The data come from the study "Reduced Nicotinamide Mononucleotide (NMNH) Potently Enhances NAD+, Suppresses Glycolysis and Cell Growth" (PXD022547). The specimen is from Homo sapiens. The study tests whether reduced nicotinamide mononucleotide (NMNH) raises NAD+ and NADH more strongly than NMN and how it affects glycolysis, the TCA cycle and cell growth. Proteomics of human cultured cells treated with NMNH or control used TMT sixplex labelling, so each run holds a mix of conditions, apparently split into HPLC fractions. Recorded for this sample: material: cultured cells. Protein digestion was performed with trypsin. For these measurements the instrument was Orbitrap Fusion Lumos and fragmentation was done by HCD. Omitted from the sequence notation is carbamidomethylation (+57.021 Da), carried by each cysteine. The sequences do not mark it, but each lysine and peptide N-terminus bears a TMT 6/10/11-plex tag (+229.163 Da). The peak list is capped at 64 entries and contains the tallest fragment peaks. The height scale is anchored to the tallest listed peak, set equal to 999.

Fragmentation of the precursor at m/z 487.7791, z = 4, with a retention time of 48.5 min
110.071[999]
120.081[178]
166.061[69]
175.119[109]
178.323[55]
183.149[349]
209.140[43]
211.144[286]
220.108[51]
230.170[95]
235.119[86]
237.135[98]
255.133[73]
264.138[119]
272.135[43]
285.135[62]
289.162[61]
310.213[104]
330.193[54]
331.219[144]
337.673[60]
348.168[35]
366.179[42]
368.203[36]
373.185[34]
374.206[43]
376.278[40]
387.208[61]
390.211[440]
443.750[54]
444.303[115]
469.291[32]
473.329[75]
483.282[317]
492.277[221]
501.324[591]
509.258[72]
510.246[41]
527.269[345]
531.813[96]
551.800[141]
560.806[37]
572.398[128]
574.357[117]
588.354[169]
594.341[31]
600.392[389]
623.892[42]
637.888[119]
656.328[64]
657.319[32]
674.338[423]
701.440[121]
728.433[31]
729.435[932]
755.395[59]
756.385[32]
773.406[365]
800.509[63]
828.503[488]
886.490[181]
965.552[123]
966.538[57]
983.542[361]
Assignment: TLGVEVHPLVFHTNR, probability 99%
Formula: C86[13C]4H143N24[15N]O23 | Calculated mass: 1947.0893 Da | Precursor mass error: -1.0 ppm | Share of listed intensity explained: 93% | Precursor neutral mass: 1947.087 Da
Annotated peaks: 175.119: y1 | 289.162: y2 | 390.211: y3 | 527.269: y4 | 264.138: y4^2 | 674.338: y5 | 337.673: y5^2 | 773.406: y6 | 387.208: y6^2 | 886.490: y7 | 443.750: y7^2 | 983.542: y8 | 492.277: y8^2 | 560.806: y9^2 | 374.206: y9^3 | 331.219: b1 | 444.303: b2 | 501.324: b3 | 600.392: b4 | 729.435: b5 | 828.503: b6 | 483.282: b7^2 | 531.813: b8^2 | 588.354: b9^2 | 637.888: b10^2 | 272.135: y2-NH3 | 373.185: y3-NH3 | 509.258: y4-H2O | 510.246: y4-NH3 | 255.133: y4-H2O^2 | 656.328: y5-H2O | 755.395: y6-H2O | 756.385: y6-NH3 | 551.800: y9-H2O^2 | 473.329: a3 | 572.398: a4 | 701.440: a5 | 800.509: a6 | 183.149: internal-PL-CO | 209.140: internal-VH-CO | 211.144: internal-PL | 235.119: internal-HP | 237.135: internal-VH | 285.135: internal-FH | 310.213: internal-PLV | 348.168: internal-EVH-H2O | 366.179: internal-EVH | 594.341: internal-PLVFH | 110.071: immonium H | 120.081: immonium F | 230.170: tag ion